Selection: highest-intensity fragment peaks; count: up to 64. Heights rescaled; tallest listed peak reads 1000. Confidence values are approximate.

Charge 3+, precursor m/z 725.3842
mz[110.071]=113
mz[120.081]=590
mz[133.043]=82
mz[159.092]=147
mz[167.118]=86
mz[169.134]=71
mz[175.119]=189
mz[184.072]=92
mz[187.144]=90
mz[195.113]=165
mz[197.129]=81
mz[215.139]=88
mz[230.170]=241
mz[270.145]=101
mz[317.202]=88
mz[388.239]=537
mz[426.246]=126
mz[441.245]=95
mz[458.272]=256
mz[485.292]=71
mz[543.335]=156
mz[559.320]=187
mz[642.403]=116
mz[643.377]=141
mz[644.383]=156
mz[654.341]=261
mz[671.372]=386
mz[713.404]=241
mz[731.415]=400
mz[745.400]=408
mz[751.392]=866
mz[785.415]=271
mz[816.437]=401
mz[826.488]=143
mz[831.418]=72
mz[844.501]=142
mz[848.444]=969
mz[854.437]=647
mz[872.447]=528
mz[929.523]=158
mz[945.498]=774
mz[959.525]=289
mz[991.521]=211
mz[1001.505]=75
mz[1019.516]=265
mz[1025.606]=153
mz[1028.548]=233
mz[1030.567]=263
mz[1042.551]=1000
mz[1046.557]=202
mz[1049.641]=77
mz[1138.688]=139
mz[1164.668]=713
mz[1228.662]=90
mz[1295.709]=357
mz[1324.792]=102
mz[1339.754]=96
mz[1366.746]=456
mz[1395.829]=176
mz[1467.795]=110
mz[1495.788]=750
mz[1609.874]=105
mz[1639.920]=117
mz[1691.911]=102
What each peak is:
175.12,y1 +R
426.25,y4 +PGP
654.34,y6 +PM
751.39,y7 +P
848.44,y8 +P
945.50,y9 +P
1042.55,y10 +P
317.20,b1 +[+229.1629]-S
388.24,b2 +A
485.29,b3 +P
671.37,b4 +W
785.42,b5 +N
872.45,b6 +S
1019.52,b7 +F
831.42,y8-NH3
854.44,b6-H2O
1001.51,b7-H2O
643.38,a4
991.52,a7
167.12,internal PP-CO
195.11,internal PP
120.08,immonium F
159.09,immonium W
230.17,tag ion
Candidate: [+229.1629]-SAPWNSFLPPPPPMPGPR (confident, 99%)
PTMs: a TMT 6/10/11-plex tag on the N-terminus
Elemental formula: C100[13C]4H153N24[15N]O24S
Error: -1.7 ppm
Protein match: Survival motor neuron protein (SMN1, Q16637)
Species: Homo sapiens
Stretches of unproven order: P13-M14, P15-P17

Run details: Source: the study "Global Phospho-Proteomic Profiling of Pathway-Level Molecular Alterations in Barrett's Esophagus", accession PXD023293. The sample material stems from Homo sapiens. Sample details: material: esophageal biopsy; multiplexed: Barrett's esophagus, paired adjacent normal and non-Barrett's control biopsies. enzyme=trypsin. The mass spectrometer used for acquisition was Q Exactive HF-X. Fragment peaks have been charge-reduced to 1+ wherever their charge could be determined.